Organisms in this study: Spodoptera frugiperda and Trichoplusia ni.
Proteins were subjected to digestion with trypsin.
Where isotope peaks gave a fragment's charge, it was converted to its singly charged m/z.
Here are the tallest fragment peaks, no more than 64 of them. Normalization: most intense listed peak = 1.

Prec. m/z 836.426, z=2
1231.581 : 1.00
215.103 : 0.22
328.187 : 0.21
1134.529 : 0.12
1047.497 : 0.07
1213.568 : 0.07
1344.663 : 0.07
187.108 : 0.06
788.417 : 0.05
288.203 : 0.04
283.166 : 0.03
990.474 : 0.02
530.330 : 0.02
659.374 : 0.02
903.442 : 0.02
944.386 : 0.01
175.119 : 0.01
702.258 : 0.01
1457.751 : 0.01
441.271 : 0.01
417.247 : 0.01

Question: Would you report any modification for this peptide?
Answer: No modifications to list.

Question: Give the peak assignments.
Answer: y1 = 175.119; a2 = 187.108; b2 = 215.103; y2 = 288.203; b3 = 328.187; y3 = 417.247; b4 = 441.271; y4 = 530.330; y5 = 659.374; y6 = 788.417; y7 = 903.442; y8 = 990.474; y9 = 1047.497; y10 = 1134.529; y11-H2O = 1213.568; y11 = 1231.581; y12 = 1344.663; y13 = 1457.751

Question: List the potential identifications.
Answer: DVLLPSGSDEEIEIR [confident, 99%]

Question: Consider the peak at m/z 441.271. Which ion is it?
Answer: m/z 441.271 is due to b4, that is, the first 4 residues (DVLL), charge 1+.

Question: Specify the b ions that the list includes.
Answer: b2, b3 and b4.